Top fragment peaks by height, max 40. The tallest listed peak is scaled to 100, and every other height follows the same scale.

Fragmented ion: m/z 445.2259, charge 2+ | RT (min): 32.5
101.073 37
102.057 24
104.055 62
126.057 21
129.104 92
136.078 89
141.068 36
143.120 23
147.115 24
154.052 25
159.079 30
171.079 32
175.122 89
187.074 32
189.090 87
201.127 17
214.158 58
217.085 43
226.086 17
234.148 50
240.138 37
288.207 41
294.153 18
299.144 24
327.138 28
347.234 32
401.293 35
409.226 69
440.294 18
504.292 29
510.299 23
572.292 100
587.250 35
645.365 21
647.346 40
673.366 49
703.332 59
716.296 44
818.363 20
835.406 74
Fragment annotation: 147.115 is y1 +K, 234.148 is y2 +S, 347.234 is y3 +L, 510.299 is y4 +Y, 673.366 is y5 +Y, 217.085 is b2 +SE, 129.104 is y1-H2O, 189.090 is a2, 102.057 is immonium E, 136.078 is immonium Y
Possible identities:
- SEYYLSK (high)
Molecular formula: C41H60N8O14
Matched intensity: 30%
Bonds covered: 5 of 6
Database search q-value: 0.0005
Protein: Putative septum formation initiator DivIC (BTBSAS_60011, A0A1D2M0B4)
Position in protein: 105-111
Observed mass: 888.437 Da
Residues the ladder does not order: S1-E2

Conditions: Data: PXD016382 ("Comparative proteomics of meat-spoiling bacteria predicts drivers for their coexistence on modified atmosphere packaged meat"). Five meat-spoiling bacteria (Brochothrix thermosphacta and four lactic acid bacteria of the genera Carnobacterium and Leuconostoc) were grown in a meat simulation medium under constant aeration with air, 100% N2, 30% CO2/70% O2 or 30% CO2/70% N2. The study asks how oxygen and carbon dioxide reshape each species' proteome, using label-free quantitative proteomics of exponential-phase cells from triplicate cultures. Sample details: material: bacterial cells; medium: meat simulation medium; time: exponential growth phase. Digestion: trypsin. The instrument in this experiment was Q Exactive HF-X; ions were fragmented by HCD.